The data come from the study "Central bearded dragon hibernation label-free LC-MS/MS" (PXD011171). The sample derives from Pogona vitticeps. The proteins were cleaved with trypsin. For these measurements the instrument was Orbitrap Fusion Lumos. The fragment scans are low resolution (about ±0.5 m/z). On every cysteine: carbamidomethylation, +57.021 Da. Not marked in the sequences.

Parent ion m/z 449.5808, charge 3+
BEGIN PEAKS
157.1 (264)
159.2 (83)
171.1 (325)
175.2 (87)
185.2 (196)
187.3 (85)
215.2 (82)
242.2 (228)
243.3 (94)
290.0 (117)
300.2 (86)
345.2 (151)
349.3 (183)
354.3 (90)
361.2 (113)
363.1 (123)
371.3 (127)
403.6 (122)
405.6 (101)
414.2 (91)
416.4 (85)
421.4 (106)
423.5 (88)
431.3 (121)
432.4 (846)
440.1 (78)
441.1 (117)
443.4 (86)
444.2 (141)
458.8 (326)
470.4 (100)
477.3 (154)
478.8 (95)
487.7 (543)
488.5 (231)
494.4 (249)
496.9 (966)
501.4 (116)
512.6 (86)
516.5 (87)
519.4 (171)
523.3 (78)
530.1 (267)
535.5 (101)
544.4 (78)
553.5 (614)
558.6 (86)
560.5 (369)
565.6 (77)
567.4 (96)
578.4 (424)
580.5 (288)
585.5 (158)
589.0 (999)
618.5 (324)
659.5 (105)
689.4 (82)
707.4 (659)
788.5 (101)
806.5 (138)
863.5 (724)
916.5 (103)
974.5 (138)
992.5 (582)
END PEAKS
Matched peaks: 175.2 y1 +R, 349.3 y3 +SS, 477.3 y4 +K, 578.4 y5 +T, 707.4 y6 +E, 354.3 y6 2+, 806.5 y7 +V, 863.5 y8 +G, 432.4 y8 2+, 992.5 y9 +E, 496.9 y9 2+, 553.5 y10 2+ +L, 589.0 y11 2+ +A, 171.1 b2 +GL, 242.2 b3 +A, 157.1 y1-H2O, 689.4 y6-H2O, 788.5 y7-H2O, 544.4 y10-H2O 2+, 523.3 b6-H2O
Hits:
#1 GLALEGVETKSSR: 0.99
Molecular formula: C56H99N17O21
Monoisotopic mass: 1345.7201 Da
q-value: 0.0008
Source protein: LOW QUALITY PROTEIN: apolipoprotein B-100 (APOB, A0A6J0VKM0)
Position in protein: 301-313
Observed mass: 1345.721 Da
Order taken from the database: G1-L2